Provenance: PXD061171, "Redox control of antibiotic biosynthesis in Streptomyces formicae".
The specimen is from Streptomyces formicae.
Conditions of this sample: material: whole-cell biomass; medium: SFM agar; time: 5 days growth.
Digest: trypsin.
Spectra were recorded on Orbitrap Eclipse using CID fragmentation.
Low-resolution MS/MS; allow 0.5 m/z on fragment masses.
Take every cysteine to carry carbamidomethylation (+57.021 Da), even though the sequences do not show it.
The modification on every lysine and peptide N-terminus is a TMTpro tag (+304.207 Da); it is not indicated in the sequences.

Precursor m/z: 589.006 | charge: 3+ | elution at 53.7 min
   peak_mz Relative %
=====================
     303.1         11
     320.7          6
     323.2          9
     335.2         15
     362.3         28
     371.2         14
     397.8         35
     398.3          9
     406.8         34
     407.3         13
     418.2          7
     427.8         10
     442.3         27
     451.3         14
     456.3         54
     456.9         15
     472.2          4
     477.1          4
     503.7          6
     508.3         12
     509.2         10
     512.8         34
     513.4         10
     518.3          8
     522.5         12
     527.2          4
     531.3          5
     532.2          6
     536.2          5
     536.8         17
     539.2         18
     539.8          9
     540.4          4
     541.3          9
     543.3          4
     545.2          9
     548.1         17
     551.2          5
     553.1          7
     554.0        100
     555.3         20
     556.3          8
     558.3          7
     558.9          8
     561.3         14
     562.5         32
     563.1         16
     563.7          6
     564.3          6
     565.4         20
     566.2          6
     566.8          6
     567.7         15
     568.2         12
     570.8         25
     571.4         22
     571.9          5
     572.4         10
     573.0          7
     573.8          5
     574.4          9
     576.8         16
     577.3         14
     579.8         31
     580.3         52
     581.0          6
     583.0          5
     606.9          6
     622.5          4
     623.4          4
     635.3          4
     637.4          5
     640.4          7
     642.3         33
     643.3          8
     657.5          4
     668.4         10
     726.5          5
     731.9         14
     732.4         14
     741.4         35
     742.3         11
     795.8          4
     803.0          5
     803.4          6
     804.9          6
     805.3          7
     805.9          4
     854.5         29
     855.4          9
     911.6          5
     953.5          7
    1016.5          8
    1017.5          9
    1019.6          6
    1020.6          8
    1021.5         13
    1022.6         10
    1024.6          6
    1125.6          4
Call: HVVTAVLVSHDGAR
Probability: 80%
Runners-up: HVVTAVIVSHDGAR, 15%
Peak identities for the leading candidate:
303.1  y3
418.2  y4
555.3  y5
642.3  y6
741.4  y7
854.5  y8
427.8  y8^2
953.5  y9
1125.6  y11
442.3  b1
541.3  b2
640.4  b3
320.7  b3^2
406.8  b5^2
911.6  b6
456.3  b6^2
562.5  b8^2
731.9  b11^2
622.5  b3-18
371.2  y7^2 or b4^2
512.8  y10^2 or b7^2
556.3  y5+i
643.3  y6+i
742.3  y7+i
855.4  y8+i